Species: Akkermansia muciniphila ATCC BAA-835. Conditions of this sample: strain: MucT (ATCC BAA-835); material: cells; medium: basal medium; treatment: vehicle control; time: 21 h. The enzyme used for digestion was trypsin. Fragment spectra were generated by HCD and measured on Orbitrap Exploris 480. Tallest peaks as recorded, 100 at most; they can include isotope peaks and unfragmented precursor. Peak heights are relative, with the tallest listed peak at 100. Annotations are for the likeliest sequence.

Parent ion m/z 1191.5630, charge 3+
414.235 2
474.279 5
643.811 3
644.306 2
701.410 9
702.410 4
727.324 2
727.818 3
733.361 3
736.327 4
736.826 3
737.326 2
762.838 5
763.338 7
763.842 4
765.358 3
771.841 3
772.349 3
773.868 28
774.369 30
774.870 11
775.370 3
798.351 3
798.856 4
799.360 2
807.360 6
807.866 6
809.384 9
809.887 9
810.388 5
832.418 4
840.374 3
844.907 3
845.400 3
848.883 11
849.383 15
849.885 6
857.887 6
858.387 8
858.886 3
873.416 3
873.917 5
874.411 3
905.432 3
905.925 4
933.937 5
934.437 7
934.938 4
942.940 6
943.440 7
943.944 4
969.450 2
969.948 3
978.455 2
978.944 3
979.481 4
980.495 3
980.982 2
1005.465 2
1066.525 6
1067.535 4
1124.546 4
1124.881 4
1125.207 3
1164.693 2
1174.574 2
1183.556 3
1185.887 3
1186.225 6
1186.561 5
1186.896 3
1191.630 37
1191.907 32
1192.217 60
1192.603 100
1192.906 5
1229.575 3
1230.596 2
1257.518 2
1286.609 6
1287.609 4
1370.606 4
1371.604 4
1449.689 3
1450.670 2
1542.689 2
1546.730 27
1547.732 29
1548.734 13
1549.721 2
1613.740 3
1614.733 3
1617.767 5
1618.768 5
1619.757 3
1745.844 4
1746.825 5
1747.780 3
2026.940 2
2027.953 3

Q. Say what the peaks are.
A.
- y4, 474.279
- y11²⁺, 643.811
- y6, 701.410
- y6 iso1, 702.410
- b13-H2O²⁺, 727.324
- b13-NH3²⁺, 727.818
- b13²⁺, 736.327
- b13²⁺ iso1, 736.826
- b13²⁺ iso2, 737.326
- b14-H2O²⁺, 762.838
- b14-NH3²⁺, 763.338
- b14-NH3²⁺ iso1, 763.842
- y13-NH3²⁺, 765.358
- b14²⁺, 771.841
- b14²⁺ iso1, 772.349
- y13²⁺, 773.868
- y13²⁺ iso1, 774.369
- y13²⁺ iso2, 774.870
- y13²⁺ iso3, 775.370
- b15-H2O²⁺, 798.351
- b15-NH3²⁺, 798.856
- b15-NH3²⁺ iso1, 799.360
- b15²⁺, 807.360
- b15²⁺ iso1, 807.866
- y14²⁺, 809.384
- y14²⁺ iso1, 809.887
- y14²⁺ iso2, 810.388
- y15²⁺, 844.907
- b16-H2O²⁺, 848.883
- b16-NH3²⁺, 849.383
- b16-NH3²⁺ iso1, 849.885
- b16²⁺, 857.887
- b16²⁺ iso1, 858.387
- b16²⁺ iso2, 858.886
- y16²⁺, 873.416
- y16²⁺ iso1, 873.917
- y16²⁺ iso2, 874.411
- b17-H2O²⁺, 905.432
- b17-NH3²⁺, 905.925
- b18-H2O²⁺, 933.937
- b18-NH3²⁺, 934.437
- b18-NH3²⁺ iso1, 934.938
- b18²⁺, 942.940
- b18²⁺ iso1, 943.440
- b18²⁺ iso2, 943.944
- b19-H2O²⁺, 969.450
- b19-NH3²⁺, 969.948
- b19²⁺, 978.455
- y8, 979.481
- b20-NH3²⁺, 1005.465
- y9, 1066.525
- y9 iso1, 1067.535
- precursor-NH3³⁺, 1185.887
- precursor-NH3³⁺ iso1, 1186.225
- precursor-NH3³⁺ iso2, 1186.561
- precursor-NH3³⁺ iso3, 1186.896
- y10, 1229.575
- b11, 1257.518
- y11, 1286.609
- y11 iso1, 1287.609
- b12, 1370.606
- b12 iso1, 1371.604
- y12, 1449.689
- b14, 1542.689
- y13, 1546.730
- y13 iso1, 1547.732
- y13 iso2, 1548.734
- b15, 1613.740
- b15 iso1, 1614.733
- y14, 1617.767
- y14 iso1, 1618.768
- y16, 1745.844
- b20, 2026.940
- b20 iso1, 2027.953

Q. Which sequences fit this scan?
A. SDSFSYNGRNELTAATLGAAPYGYSYDNIGNRK, probability 99%

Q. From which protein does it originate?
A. YD repeat protein (Amuc_0983, B2UQS7), residues 1472 to 1504 (other genes whose proteins hold it: 1).

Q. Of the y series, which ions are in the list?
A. y4, y6, y8, y9, y10, y11, y12, y13, y14, y15 and y16.